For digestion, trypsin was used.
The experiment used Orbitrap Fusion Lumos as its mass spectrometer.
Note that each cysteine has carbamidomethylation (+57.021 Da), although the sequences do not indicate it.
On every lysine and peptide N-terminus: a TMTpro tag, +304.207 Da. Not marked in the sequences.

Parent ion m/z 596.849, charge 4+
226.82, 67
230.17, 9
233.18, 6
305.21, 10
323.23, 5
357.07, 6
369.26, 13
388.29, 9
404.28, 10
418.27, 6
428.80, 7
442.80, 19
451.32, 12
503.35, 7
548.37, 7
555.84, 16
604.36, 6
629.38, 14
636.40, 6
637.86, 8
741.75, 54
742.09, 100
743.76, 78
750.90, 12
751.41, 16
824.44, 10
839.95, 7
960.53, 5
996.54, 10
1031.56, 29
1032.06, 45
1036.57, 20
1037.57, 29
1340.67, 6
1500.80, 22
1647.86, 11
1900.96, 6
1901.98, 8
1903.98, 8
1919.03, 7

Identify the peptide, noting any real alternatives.
KFPEFYEEVKR 0.99

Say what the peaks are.
305.21 whole tag
369.26 b1 2+
418.27 y4 2+
442.80 b2 2+
555.84 b4 2+
629.38 b5 2+
637.86 y7 2+
750.90 y9 2+
751.41 y9 2+ iso1
824.44 y10 2+
839.95 b8 2+
1500.80 y9
1647.86 y10

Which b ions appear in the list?
b1, b2, b4, b5 and b8.

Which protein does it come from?
histidine kinase (Bd3428, Q6MHV6), residues 52 to 62.

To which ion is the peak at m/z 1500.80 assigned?
For m/z 1500.80, the assignment is y9: the last 9 residues (PEFYEEVKR), charge 1+.